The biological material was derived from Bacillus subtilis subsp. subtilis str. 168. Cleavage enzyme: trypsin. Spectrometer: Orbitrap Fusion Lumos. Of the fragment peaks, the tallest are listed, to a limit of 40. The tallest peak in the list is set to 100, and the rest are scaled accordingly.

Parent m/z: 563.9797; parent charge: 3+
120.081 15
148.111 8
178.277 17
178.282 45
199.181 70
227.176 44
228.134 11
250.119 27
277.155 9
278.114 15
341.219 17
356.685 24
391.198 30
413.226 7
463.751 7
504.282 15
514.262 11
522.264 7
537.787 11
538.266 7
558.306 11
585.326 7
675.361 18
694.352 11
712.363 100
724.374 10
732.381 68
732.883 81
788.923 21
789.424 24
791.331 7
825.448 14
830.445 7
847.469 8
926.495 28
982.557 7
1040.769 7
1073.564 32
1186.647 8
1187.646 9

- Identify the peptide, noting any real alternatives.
  LLNYLFTLPTHTEK - almost certain

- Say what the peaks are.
  imm(F) at 120.081, a2 at 199.181, b2 at 227.176, internal LN at 228.134, internal NY-CO at 250.119, internal YL at 277.155, internal NY at 278.114, b3 at 341.219, y6++ at 356.685, internal LNY at 391.198, y7++ at 413.226, y8++ at 463.751, b4 at 504.282, y4 at 514.262, internal NYLF at 538.266, p-NH3+++ at 558.306, y11++ at 675.361, y6-H2O at 694.352, y6 at 712.363, y12++ at 732.381, y12++ iso1 at 732.883, y13++ at 788.923, y13++ iso1 at 789.424, y7 at 825.448, b7-H2O at 847.469, y8 at 926.495, y9 at 1073.564, y10 at 1186.647, y10 iso1 at 1187.646

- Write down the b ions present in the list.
  b2, b3 and b4.

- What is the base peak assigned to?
  At m/z 712.363 the ion is y6, which denotes the last 6 residues (PTHTEK), charge 1+.